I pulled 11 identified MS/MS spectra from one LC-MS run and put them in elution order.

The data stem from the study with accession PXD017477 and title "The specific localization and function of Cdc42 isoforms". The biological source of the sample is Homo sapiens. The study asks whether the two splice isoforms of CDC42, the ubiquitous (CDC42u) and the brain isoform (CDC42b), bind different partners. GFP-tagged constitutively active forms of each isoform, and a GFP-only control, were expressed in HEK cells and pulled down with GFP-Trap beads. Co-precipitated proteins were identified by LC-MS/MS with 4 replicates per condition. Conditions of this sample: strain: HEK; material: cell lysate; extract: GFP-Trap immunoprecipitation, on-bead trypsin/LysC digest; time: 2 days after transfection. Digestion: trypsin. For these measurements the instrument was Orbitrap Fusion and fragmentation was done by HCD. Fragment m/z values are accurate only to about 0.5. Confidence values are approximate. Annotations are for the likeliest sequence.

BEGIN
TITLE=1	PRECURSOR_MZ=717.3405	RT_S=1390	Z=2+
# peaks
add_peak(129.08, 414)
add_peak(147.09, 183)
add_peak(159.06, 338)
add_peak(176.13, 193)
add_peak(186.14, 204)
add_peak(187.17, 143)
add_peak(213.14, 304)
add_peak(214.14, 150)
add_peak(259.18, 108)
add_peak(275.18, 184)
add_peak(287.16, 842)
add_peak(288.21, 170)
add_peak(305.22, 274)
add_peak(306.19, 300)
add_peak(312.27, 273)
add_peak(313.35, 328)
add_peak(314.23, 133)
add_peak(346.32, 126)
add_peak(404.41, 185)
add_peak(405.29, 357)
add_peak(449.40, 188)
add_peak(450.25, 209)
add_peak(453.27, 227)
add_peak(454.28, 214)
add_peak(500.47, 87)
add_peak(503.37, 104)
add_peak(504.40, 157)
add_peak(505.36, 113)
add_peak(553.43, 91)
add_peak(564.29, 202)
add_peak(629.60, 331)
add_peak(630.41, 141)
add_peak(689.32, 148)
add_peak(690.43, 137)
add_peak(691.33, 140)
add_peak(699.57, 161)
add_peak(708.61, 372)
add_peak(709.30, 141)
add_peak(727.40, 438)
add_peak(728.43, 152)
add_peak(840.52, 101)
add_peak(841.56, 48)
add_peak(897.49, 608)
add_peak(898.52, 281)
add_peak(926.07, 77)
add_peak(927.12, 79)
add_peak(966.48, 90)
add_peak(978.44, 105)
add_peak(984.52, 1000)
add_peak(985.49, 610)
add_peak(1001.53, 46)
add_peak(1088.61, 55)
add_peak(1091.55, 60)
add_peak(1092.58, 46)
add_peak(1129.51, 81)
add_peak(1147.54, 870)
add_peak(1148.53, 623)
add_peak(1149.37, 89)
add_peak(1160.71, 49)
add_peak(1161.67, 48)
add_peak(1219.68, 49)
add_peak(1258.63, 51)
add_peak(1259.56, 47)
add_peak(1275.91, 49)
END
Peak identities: y9 at 984.52; y10 at 1147.54; b3 at 287.16; y10 M+1 at 1148.53; y8 at 897.49; y6 at 727.40; y1-H2O at 129.08; parent-H2O^2+ at 708.61; b2 at 159.06; y8 M+1 at 898.52; b4 at 450.25; y5 at 564.29; y4 or y8^2+ at 449.40; y2 at 275.18; y1 at 147.09; y6 M+1 at 728.43; b7-H2O at 689.32; y3 at 346.32; a3 at 259.18; y7 at 840.52; y9-H2O at 966.48; y10-H2O at 1129.51; b10 at 1088.61; y11-NH3 at 1258.63; y7 M+1 at 841.56
What it could be:
1) TGQYSGIYDCAKK, 0.90
Taxon: Homo sapiens

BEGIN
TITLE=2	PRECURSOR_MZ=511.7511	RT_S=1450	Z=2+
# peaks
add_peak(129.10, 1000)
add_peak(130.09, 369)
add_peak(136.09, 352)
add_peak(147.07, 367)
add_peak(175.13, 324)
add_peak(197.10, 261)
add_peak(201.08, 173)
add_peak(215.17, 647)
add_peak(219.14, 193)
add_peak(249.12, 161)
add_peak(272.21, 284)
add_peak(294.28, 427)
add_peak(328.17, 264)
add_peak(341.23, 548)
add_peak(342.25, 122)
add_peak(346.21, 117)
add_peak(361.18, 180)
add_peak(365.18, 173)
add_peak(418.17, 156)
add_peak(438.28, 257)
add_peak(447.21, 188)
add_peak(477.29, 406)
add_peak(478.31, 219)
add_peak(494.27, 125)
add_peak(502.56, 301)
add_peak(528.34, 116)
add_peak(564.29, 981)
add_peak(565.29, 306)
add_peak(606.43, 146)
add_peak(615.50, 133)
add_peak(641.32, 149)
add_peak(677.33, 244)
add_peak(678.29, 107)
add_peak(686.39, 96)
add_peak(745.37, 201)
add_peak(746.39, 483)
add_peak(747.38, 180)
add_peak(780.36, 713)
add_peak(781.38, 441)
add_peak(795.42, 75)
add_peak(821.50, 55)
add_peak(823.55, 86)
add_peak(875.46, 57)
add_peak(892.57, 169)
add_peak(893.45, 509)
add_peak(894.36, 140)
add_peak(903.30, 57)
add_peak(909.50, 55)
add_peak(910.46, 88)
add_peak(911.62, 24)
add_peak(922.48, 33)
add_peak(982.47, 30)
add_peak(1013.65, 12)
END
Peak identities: y5 at 564.29; y7 at 780.36; a2 at 215.17; y8 at 893.45; y7 M+1 at 781.38; y4 at 477.29; y1 at 175.13; y5 M+1 at 565.29; parent-H2O^2+ at 502.56; b3-H2O at 328.17; y8-H2O^2+ at 438.28; y6 at 677.33; y8^2+ at 447.21; y8 M+1 at 894.36; b3 at 346.21; b5-H2O at 528.34; y6 M+1 at 678.29; y8-H2O at 875.46
What it could be:
1) ELCLSSQSR, 0.90
Taxon: Homo sapiens

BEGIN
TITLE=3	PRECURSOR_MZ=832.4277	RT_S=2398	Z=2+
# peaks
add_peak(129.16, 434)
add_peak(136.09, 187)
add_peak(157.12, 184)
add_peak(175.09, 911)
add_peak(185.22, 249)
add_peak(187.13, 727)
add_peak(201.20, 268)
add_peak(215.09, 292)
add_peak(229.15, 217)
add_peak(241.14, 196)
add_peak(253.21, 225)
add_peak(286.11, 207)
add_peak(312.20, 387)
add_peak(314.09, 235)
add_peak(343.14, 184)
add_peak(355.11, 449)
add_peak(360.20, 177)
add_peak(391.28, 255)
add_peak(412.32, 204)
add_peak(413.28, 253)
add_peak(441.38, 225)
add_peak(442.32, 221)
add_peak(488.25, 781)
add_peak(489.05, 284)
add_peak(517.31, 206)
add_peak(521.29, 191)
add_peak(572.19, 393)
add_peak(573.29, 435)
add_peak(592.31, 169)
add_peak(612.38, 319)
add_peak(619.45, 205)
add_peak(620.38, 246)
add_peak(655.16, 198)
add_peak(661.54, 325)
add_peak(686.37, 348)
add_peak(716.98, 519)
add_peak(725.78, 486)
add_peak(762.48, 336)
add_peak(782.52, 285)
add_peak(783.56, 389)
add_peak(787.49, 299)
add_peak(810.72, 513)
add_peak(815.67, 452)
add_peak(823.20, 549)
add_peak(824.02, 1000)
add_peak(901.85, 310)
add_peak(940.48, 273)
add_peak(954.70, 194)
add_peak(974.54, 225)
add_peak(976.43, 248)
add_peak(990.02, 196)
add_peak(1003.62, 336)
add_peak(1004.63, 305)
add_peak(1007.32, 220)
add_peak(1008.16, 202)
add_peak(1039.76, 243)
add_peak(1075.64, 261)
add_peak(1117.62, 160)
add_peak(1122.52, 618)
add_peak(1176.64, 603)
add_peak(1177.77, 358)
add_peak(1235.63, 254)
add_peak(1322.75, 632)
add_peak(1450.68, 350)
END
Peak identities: y1 at 175.09; b4 at 488.25; y11 at 1176.64; parent-H2O^2+ at 823.20; b5-NH3 at 572.19; y11 M+1 at 1177.77; b9 at 1003.62; y6 at 661.54; b7 at 787.49; b4 M+1 at 489.05; y10 at 1075.64; y9 at 976.43; b2-NH3 at 253.21; y2-NH3 at 286.11; y3-NH3 at 343.14; y1-H2O at 157.12; y3 at 360.20
What it could be:
1) LRCDTVVSEISTGQR, 0.90
Taxon: Homo sapiens

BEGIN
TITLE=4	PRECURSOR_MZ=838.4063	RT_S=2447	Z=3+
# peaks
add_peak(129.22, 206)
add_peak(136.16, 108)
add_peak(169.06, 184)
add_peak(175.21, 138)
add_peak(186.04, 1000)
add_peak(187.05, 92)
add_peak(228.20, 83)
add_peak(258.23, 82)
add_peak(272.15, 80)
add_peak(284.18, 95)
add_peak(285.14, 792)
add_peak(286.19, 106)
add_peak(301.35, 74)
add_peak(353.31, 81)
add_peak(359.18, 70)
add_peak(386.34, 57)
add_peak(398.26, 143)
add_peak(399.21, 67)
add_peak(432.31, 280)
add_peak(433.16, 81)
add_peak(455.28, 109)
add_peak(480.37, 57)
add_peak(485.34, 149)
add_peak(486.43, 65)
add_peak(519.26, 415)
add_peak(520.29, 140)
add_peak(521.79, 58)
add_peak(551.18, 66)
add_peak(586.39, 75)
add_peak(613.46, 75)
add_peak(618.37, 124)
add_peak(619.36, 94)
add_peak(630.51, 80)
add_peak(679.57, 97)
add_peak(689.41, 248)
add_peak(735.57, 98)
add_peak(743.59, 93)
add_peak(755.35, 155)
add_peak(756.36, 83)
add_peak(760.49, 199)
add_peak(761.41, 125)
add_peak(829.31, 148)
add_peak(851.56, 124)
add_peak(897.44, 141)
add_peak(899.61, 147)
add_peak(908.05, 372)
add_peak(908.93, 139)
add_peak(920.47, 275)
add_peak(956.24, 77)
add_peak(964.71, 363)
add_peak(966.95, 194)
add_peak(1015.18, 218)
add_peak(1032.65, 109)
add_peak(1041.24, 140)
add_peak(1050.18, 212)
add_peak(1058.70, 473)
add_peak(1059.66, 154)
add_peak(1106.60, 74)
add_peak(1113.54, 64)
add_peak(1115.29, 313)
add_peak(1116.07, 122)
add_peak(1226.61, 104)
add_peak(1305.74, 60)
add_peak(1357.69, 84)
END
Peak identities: b2 at 186.04; b3 at 285.14; y20^2+ at 1058.70; y5 at 519.26; y17^2+ at 908.05; y18^2+ at 964.71; y21^2+ at 1115.29; y4 at 432.31; y7 at 689.41; y19^2+ at 1015.18; y8 at 760.49; b2-NH3 at 169.06; b5 at 485.34; b4 at 398.26; y9 at 897.44; y5 M+1 at 520.29; y1 at 175.21; y8 M+1 at 761.41; y6 at 618.37; b20-H2O^2+ at 1032.65; y12 at 1226.61; y13^2+ at 679.57; y14^2+ at 743.59; y13 at 1357.69; y4 M+1 at 433.16; b6 at 586.39; b5 M+1 at 486.43
What it could be:
1) GQVLSTINTNQMNNTHAAVSPCGR, 0.90
Taxon: Homo sapiens

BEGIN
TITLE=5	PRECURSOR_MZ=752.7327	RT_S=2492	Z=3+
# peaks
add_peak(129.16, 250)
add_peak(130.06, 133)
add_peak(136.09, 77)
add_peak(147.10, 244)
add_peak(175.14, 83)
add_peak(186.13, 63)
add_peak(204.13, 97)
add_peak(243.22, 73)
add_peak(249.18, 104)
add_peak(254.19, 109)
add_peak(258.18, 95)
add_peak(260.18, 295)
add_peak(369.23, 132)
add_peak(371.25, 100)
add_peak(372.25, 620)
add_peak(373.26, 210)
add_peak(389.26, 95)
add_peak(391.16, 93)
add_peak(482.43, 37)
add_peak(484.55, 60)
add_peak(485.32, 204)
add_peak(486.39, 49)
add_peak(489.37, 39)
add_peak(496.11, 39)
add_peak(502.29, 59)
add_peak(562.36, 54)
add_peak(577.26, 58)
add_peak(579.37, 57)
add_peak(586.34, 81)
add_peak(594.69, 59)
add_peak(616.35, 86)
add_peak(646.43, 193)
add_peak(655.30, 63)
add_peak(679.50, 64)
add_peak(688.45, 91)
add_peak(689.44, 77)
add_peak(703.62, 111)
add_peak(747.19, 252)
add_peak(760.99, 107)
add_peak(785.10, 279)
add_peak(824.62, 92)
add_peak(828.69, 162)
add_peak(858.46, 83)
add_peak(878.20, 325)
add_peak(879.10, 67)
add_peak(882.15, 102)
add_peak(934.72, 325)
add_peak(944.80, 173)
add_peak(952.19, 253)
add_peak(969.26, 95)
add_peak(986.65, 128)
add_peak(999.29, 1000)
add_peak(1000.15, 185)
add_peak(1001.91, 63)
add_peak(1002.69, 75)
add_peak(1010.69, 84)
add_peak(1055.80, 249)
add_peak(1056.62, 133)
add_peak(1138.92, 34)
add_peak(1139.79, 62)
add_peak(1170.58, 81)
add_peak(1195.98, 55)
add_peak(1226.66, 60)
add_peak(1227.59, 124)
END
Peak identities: b18^2+ at 999.29; y3-NH3 at 372.25; b16^2+ at 878.20; b17^2+ at 934.72; y2 at 260.18; b14^2+ at 785.10; a1 or y1-H2O at 129.16; b19^2+ at 1055.80; y1 at 147.10; y3-NH3 M+1 at 373.26; y4-NH3 or b13^3+ at 485.32; y17^2+ at 944.80; b15^2+ at 828.69; b3 at 369.23; b2 at 254.19; y3-H2O at 371.25; y3 at 389.26; y6 at 688.45; y2-NH3 at 243.22; y18^2+ at 1001.91; y4 at 502.29
What it could be:
1) RPDTTAPLTDRQTDSVLELK, 0.90
Bond coverage: 8 of 19
Taxon: Homo sapiens
Order taken from the database: R1-P2, T4-D14

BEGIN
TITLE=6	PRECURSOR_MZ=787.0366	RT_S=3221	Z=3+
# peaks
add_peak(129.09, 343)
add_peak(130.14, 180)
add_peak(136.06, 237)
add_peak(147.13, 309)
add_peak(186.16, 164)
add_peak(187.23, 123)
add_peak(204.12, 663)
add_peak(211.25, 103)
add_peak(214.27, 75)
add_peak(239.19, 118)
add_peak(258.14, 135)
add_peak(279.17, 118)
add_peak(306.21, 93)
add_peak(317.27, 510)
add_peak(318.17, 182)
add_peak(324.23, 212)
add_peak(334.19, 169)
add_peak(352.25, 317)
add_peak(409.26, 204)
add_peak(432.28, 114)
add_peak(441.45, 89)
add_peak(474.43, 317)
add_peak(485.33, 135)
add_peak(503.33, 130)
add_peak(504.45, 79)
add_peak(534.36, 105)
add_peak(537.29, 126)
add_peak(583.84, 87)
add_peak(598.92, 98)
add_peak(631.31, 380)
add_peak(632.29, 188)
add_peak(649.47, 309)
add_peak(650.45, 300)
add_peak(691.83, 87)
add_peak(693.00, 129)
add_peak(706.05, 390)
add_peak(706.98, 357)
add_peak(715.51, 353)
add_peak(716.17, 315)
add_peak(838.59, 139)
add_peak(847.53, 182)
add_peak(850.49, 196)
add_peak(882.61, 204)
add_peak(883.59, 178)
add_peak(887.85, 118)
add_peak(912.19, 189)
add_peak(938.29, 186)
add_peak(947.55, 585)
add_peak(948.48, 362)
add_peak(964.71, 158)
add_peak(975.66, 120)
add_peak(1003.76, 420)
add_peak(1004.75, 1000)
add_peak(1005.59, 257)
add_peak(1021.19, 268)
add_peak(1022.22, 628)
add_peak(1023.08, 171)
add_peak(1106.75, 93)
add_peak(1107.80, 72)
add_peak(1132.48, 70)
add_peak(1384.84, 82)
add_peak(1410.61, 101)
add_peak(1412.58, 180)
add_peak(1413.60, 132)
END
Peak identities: y19^2+ at 1004.75; y2 at 204.12; b19^2+ at 1022.22; y9 at 947.55; y3 at 317.27; y9 M+1 at 948.48; y1-H2O at 129.09; y9^2+ at 474.43; b3 at 352.25; y20^3+ at 716.17; y1 at 147.13; immonium Y at 136.06; a3 at 324.23; b4 at 409.26; y8 at 850.49; y17^2+ at 912.19; b16^2+ at 847.53; b13 at 1412.58; b3-H2O at 334.19; y2-H2O at 186.16; b18^2+ at 964.71; b16-H2O^2+ at 838.59; y5-H2O at 485.33; b13 M+1 at 1413.60; y5 at 503.33; b5 at 537.29; y4 at 432.28; b11^2+ at 598.92
What it could be:
1) [+42.0106]-ATHGQTCARPMCIPPSYADLGK, 0.90
Taxon: Homo sapiens

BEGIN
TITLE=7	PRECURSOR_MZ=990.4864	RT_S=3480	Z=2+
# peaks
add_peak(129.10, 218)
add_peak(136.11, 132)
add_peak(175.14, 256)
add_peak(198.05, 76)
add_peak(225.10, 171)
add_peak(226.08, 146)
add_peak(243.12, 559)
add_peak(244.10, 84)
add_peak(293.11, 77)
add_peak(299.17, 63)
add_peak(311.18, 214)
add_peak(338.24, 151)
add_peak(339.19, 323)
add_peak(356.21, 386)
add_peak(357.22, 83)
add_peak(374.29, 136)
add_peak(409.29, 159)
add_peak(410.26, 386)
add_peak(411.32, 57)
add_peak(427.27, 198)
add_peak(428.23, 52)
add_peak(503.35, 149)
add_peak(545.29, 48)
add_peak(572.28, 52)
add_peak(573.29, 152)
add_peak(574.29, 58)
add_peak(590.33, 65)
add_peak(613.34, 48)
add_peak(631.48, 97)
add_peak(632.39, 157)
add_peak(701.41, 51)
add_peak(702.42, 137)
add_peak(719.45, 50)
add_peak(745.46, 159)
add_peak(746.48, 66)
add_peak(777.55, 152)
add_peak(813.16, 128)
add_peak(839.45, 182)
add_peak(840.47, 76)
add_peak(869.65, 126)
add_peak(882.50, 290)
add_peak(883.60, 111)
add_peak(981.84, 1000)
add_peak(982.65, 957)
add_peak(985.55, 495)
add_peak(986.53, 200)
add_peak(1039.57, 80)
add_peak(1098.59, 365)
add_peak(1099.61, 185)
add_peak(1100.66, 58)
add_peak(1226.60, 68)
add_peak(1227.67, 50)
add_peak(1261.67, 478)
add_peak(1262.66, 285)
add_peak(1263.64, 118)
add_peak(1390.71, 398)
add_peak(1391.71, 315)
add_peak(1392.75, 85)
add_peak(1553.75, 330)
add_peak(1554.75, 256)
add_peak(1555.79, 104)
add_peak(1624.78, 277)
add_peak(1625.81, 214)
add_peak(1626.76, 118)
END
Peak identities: parent-H2O^2+ at 981.84; b2 at 243.12; y8 at 985.55; y10 at 1261.67; y11 at 1390.71; b3 at 356.21; b4-NH3 at 410.26; y9 at 1098.59; y12 at 1553.75; b3-NH3 at 339.19; y11 M+1 at 1391.71; y7 or b7 at 882.50; y10 M+1 at 1262.66; y13 at 1624.78; y12 M+1 at 1554.75; y1 at 175.14; y13 M+1 at 1625.81; y8 M+1 at 986.53; b4 at 427.27; y9 M+1 at 1099.61; b14^2+ at 839.45; b2-H2O at 225.10; b4-H2O at 409.29; y6 at 745.46; y5 at 632.39; b5-NH3 at 573.29; y12^2+ at 777.55; b3-H2O at 338.24; y4 at 503.35; b6-NH3 at 702.42; y3 at 374.29; immonium Y at 136.11; y13^2+ at 813.16; y14^2+ at 869.65; y10^2+ at 631.48; y6 M+1 at 746.48; b5 at 590.33; b5-NH3 M+1 at 574.29; b4-NH3 M+1 at 411.32; b4 M+1 at 428.23; b5-H2O at 572.28; b6-H2O at 701.41; b6 at 719.45
What it could be:
1) QNIAYEYLCHLEEAKR, 0.90
Taxon: Homo sapiens

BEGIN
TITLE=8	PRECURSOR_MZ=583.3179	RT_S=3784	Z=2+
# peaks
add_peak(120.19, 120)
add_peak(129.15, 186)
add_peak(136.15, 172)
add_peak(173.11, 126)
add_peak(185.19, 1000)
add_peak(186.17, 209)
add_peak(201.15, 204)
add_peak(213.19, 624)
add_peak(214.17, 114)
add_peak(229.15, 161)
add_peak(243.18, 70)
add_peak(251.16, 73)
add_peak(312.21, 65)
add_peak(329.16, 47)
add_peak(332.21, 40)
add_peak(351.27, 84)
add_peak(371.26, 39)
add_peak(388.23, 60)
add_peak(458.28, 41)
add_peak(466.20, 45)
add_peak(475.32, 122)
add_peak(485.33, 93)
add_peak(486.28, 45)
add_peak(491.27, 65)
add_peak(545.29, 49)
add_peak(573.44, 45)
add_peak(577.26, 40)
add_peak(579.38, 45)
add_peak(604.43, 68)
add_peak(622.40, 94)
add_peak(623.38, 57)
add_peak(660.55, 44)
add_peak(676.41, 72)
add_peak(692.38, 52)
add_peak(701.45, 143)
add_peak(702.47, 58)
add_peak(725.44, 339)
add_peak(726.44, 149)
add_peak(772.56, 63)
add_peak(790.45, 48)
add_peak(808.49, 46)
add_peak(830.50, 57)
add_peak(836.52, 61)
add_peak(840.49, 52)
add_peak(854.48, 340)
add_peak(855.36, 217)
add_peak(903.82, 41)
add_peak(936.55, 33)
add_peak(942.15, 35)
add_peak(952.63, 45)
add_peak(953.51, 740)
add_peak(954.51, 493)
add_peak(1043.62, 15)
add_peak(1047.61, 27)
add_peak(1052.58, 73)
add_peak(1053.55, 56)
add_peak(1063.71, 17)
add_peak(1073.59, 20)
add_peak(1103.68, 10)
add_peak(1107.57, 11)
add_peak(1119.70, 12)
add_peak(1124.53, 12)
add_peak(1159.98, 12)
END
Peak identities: a2 at 185.19; y8 at 953.51; b2 at 213.19; y8 M+1 at 954.51; y7 at 854.48; y6 at 725.44; y7 M+1 at 855.36; y1-H2O at 129.15; y6 M+1 at 726.44; y4 at 475.32; immonium F at 120.19; y5 at 622.40; y9 at 1052.58; y2-NH3 at 243.18; y5-H2O at 604.43; b3 at 312.21; y7-H2O at 836.52; y3 at 388.23; y9 M+1 at 1053.55; y4-NH3 at 458.28; y3-NH3 at 371.26; y8-NH3 at 936.55
What it could be:
1) LVVECFSQLK, 0.90
Taxon: Homo sapiens

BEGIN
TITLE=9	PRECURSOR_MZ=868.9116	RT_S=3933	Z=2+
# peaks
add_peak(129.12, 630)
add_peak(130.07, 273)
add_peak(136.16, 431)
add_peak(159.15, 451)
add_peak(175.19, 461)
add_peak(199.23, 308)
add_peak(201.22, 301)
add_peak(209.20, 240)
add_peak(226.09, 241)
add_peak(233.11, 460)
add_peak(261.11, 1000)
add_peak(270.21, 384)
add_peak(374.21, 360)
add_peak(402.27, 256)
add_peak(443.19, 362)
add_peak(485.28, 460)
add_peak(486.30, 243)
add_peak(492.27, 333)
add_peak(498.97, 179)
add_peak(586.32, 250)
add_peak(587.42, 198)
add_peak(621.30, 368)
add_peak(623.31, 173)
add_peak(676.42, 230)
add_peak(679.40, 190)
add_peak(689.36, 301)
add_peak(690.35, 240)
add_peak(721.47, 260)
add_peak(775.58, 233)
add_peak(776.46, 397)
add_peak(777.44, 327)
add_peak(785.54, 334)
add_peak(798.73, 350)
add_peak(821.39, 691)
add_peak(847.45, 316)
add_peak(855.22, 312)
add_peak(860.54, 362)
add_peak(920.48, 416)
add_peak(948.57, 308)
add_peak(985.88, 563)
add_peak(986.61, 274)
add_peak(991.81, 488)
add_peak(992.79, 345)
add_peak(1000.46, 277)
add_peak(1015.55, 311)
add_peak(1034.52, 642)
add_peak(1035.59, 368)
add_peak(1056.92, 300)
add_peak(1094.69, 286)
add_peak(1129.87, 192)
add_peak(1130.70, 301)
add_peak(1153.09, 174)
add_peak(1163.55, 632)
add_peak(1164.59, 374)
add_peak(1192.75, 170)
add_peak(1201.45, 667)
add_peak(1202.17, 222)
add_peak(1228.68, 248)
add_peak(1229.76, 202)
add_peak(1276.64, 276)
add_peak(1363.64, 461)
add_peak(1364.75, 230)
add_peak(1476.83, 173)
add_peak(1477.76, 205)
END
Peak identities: b2 at 261.11; y8 at 821.39; y10 at 1034.52; y11 at 1163.55; y1-H2O at 129.12; y13 at 1363.64; a2 at 233.11; y9 at 920.48; y11 M+1 at 1164.59; y6 at 621.30; y10 M+1 at 1035.59; b4-H2O at 443.19; b3 at 374.21; y5 at 492.27; b9-NH3 at 1000.46; y12 at 1276.64; y8-H2O^2+ at 402.27; b11-NH3 at 1228.68; y13 M+1 at 1364.75; b11-NH3 M+1 at 1229.76; y14 at 1476.83
What it could be:
1) MELSLENVTVEGNACK, 0.90
Taxon: Homo sapiens

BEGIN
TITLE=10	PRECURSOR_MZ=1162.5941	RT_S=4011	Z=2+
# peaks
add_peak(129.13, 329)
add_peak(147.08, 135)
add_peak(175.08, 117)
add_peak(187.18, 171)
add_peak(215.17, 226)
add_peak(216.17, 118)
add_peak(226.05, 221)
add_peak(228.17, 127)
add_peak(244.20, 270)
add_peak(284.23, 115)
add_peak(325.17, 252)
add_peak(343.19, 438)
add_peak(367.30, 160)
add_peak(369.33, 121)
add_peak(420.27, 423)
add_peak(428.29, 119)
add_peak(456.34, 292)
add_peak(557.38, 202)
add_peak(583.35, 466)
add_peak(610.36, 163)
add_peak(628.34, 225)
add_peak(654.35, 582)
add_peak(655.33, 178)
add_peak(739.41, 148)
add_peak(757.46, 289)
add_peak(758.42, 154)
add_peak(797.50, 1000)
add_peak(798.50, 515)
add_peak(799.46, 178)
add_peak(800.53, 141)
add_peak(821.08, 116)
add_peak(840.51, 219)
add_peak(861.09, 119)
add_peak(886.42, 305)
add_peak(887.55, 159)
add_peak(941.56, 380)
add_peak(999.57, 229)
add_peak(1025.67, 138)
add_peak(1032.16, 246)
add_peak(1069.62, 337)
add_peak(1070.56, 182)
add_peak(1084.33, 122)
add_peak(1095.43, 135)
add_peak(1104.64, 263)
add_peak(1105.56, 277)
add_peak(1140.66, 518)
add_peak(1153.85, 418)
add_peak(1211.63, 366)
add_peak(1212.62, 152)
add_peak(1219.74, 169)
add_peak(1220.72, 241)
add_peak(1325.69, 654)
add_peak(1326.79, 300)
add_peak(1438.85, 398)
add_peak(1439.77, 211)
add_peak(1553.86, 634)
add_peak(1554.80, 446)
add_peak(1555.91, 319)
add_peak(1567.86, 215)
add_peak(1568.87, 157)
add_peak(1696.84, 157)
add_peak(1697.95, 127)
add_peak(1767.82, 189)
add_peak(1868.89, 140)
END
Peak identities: y13 at 1325.69; b15-H2O at 1553.86; y6 at 654.35; y11 at 1140.66; y5 at 583.35; b15-H2O M+1 at 1554.80; b3 at 343.19; y4 at 420.27; parent-H2O^2+ at 1153.85; y14 at 1438.85; y9 at 941.56; y12 at 1211.63; y10 at 1069.62; y1-H2O at 129.13; b8 at 886.42; y13 M+1 at 1326.79; b4 at 456.34; b7 at 757.46; b2 at 244.20; b3-H2O at 325.17; y20-H2O^2+ at 1032.16; b9 at 999.57; b6 at 628.34; b2-H2O at 226.05; y8 at 840.51; y15 at 1567.86; y14 M+1 at 1439.77; b5 at 557.38; y17 at 1767.82; y10 M+1 at 1070.56; y6 M+1 at 655.33; b6-H2O at 610.36; b8 M+1 at 887.55; y15 M+1 at 1568.87; y16 at 1696.84; b7 M+1 at 758.42; y12 M+1 at 1212.62; b7-H2O at 739.41; y18 at 1868.89; y1 at 147.08; y16 M+1 at 1697.95; a4 at 428.29
What it could be:
1) DKVLTAEELNAAQTSVAYGCIK, 0.90
Taxon: Homo sapiens

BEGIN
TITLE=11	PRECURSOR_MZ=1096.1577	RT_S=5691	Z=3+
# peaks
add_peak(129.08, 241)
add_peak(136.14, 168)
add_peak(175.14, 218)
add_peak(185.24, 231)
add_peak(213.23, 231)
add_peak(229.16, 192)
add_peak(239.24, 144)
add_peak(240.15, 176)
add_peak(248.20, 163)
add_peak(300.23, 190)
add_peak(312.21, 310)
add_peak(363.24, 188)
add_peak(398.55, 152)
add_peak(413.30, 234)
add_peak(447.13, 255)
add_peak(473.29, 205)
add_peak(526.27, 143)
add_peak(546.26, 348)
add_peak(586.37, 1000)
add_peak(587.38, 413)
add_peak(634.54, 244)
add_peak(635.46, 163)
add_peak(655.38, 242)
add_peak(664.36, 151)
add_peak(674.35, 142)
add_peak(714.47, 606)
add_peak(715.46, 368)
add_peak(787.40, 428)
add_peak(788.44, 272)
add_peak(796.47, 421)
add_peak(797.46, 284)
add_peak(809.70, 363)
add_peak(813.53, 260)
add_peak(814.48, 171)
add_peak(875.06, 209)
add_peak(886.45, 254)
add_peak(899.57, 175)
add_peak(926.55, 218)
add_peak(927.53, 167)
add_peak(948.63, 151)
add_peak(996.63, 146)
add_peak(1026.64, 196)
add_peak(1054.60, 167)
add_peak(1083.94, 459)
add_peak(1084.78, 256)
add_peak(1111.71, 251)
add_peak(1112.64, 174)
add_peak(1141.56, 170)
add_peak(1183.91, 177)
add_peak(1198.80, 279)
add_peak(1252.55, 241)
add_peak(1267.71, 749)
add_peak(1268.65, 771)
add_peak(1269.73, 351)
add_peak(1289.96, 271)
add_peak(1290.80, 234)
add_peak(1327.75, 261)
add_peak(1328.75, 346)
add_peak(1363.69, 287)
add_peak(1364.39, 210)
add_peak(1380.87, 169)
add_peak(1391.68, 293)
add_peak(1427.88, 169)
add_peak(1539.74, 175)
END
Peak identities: a8 at 796.47; b15^2+ at 809.70; y12 at 1391.68; y1-H2O at 129.08; b16^2+ at 875.06; y9 at 1026.64; y3 at 363.24; y10 at 1141.56; immonium Y at 136.14; b10 at 1054.60; y6 at 664.36; b17^2+ at 948.63
What it could be:
1) KSDGVHTVETEVGDYMFCFDNTFSTISEK, 0.90
Taxon: Homo sapiens